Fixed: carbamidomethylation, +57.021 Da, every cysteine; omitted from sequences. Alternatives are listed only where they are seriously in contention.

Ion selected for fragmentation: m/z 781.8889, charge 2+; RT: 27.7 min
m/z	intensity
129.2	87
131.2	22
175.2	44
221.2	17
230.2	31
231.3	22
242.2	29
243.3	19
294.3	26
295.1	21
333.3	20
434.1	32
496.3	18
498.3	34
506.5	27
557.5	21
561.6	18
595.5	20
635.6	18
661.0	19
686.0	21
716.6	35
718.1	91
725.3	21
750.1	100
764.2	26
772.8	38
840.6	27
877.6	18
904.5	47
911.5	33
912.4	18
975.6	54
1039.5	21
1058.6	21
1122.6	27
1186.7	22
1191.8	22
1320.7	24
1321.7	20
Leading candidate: KTFFAGGDLKGM(+15.99)M(+15.99)K
Probability correct: 99%
Modified residues: oxidation on M12 and oxidation on M13
Elemental formula: C69H111N17O20S2
Calculated mass: 1561.7633 Da
Share of listed intensity explained: 41%
Bonds covered: 9 of 13
Source protein: 3-hydroxyacyl-CoA dehydrogenase (MSMEG_5720, A0R465)
Position in protein: 62-75
Protein's organism: Mycolicibacterium smegmatis
Measured neutral mass: 1561.763 Da
Order not fixed by the main ion series: G7-K10, M13-K14
Assigned peaks: 718.1 y13++, 129.2 y1-H2O, 772.8 precursor-H2O++, 498.3 y4, 911.5 y8, 230.2 b2, 1122.6 b11, 506.5 b4-H2O, 294.3 y2, 1186.7 y11, 1039.5 y10, 595.5 b5, 912.4 y8 13C, 635.6 b12++, 496.3 a4

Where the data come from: The biological material was derived from Mycolicibacterium smegmatis. The sample: material: whole cells; medium: Middlebrook 7H9; time: mid-exponential phase (OD600 0.8); genotype: wild type. Cleaved with trypsin. MS used: Orbitrap Fusion. The fragment scans are low resolution (about ±0.5 m/z).